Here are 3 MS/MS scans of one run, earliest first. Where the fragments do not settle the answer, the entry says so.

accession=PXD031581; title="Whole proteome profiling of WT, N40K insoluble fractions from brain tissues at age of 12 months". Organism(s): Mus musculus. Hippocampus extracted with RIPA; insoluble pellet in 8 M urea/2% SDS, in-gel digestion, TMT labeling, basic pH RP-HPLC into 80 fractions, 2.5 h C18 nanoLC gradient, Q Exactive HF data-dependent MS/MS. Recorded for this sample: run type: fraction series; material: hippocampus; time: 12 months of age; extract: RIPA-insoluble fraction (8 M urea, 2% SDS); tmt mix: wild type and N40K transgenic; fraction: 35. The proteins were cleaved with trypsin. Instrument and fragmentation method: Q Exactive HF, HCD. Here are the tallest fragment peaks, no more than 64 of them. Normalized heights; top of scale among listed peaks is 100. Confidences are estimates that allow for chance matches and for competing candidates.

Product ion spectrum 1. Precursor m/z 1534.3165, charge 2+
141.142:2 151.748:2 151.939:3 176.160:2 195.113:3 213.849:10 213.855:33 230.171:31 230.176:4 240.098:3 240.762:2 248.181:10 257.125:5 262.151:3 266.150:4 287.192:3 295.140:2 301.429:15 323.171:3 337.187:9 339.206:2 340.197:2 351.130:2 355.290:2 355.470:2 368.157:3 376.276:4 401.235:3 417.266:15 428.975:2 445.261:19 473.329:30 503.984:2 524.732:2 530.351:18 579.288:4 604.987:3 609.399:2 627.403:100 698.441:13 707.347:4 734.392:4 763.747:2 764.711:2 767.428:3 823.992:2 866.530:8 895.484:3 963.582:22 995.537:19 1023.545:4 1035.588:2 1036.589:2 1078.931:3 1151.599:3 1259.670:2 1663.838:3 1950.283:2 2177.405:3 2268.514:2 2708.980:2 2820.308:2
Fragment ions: y1 +K[TMT6plex] = 376.28 | y2 +P = 473.33 | y3 +G = 530.35 | y4 +P = 627.40 | y5 +A = 698.44 | y7 +PA = 866.53 | y8 +P = 963.58 | b1 +[TMT6plex]-G = 287.19 | b3 +GT = 445.26 | b6 +PPQ = 767.43 | b7 +Q = 895.48 | b8 +Q = 1023.55 | b9 +Q = 1151.60 | b13 = 1663.84 | a3 = 417.27 | internal-PP = 195.11 | internal-QQ = 257.13 | internal-PPA = 266.15 | internal-PPQ = 323.17 | internal-PPAA = 337.19 | internal-PPQQQ = 579.29 | internal-PPQQQQ = 707.35 | cleaved tag = 230.17
Interpretation: [TMT6plex]-GGTPPQQQQQQQQQPGASPPAAPGPK[TMT6plex] with an M+1 precursor
Confidence in the match: almost certain, 98%
Runners-up: none found

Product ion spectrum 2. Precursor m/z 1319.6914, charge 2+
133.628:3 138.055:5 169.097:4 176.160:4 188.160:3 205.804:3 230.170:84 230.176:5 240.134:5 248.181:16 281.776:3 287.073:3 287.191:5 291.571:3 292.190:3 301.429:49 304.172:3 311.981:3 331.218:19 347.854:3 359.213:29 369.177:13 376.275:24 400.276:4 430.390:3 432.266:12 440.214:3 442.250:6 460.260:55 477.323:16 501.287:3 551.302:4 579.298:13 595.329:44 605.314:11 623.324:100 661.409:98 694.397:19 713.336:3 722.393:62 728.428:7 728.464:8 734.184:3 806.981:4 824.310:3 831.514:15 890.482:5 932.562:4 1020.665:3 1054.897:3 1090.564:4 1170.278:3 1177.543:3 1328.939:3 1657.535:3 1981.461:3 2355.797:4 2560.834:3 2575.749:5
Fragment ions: y1 +K[TMT6plex] = 376.28 | y2 +T = 477.32 | y4 +PS = 661.41 | y6 +GL = 831.51 | y7 +T = 932.56 | b1 +[TMT6plex]-E = 359.21 | b2 +T = 460.26 | b3 +Y = 623.32 | b4 +V = 722.39 | b6 +PA = 890.48 | b8 +AE = 1090.56 | b2-H2O = 442.25 | b3-H2O = 605.31 | a1 = 331.22 | a2 = 432.27 | a3 = 595.33 | a4 = 694.40 | internal-PA = 169.10 | internal-PAA = 240.13 | internal-PAAE = 369.18 | internal-PAAEA = 440.21 | cleaved tag = 230.17
Interpretation: [TMT6plex]-ETYVPAAEASSNQQTGLPSTK[TMT6plex] with an M+1 precursor
Confidence in the match: about even, 60%
Runners-up: [TMT6plex]-ETYVPAAEASSN[Deamidated]QQTGLPSTK[TMT6plex] (less likely, 20%); [TMT6plex]-ETYVPAAEASSNQQ[Deamidated]TGLPSTK[TMT6plex] (less likely, 10%); [TMT6plex]-ETYVPAAEASSNQ[Deamidated]QTGLPSTK[TMT6plex] (less likely, 10%)

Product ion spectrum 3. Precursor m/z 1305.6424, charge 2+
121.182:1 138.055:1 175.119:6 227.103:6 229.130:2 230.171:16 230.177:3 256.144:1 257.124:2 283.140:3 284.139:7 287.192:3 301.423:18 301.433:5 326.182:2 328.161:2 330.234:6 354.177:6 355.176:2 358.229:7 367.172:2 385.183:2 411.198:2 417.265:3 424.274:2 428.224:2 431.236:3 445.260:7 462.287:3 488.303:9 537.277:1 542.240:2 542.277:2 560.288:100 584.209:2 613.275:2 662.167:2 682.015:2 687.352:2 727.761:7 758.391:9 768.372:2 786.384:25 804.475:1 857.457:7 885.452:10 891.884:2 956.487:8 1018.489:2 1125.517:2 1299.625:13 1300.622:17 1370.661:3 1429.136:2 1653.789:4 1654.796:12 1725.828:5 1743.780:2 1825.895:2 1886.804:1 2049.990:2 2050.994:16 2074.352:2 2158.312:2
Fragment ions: y1 +R = 175.12 | y5 = 431.24 | y9 = 687.35 | y10 +A = 758.39 | y17 = 1299.63 | y18 +A = 1370.66 | y20 +PW = 1653.79 | y24 = 2049.99 | b1 +[TMT6plex]-G = 287.19 | b2 +A = 358.23 | b3 +S = 445.26 | b4 +D = 560.29 | b6 +PE = 786.38 | b7 +V = 885.45 | b8 +A = 956.49 | b21 = 2050.99 | y2-NH3 = 229.13 | b4-H2O = 542.28 | b6-H2O = 768.37 | a2 = 330.23 | a3 = 417.27 | a7 = 857.46 | internal-PE = 227.10 | internal-PW-CO = 256.14 | internal-GGAA = 257.12 | internal-APGG = 283.14 | internal-PW = 284.14 | internal-PGGAA = 354.18 | internal-APW = 355.18 | internal-PGGAAG = 411.20 | cleaved tag = 230.17 | y17 M+1 = 1300.62 | y20 M+1 = 1654.80
Interpretation: [TMT6plex]-GASDPEVAPWAPGGAAGMAGAGAGAGAR with an M+1 precursor
Confidence in the match: almost certain, 99%
Runners-up: none found